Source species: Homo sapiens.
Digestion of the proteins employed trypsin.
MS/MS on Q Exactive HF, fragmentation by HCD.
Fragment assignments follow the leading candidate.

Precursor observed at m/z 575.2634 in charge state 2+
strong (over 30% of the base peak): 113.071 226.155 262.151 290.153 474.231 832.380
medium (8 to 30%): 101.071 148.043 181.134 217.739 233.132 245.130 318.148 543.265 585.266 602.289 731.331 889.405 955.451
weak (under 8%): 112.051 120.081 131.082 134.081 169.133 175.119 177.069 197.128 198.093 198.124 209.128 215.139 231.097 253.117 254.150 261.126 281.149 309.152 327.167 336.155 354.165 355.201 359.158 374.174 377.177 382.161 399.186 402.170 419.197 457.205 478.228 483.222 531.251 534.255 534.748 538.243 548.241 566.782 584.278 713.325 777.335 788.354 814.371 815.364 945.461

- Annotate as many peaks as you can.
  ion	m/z
imm. Q	101.071
y1	175.119
a1	177.069
internal IT-H2O	197.128
internal IT	215.139
internal TE	231.097
b2-CH4SO	254.150
y2	262.151
a2	290.153
b2	318.148
internal TEQ	359.158
y3	377.177
b3	419.197
y4-NH3	457.205
y4	474.231
precursor-CH4SO²⁺	543.265
b4	548.241
y5-H2O	584.278
y5-NH3	585.266
y5	602.289
y6-H2O	713.325
y6	731.331
y7-H2O	814.371
y7	832.380
y8	945.461

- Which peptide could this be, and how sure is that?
    (cam)-M(ox)ITEQPDSR [0.90]

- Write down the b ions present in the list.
  b2, b3 and b4.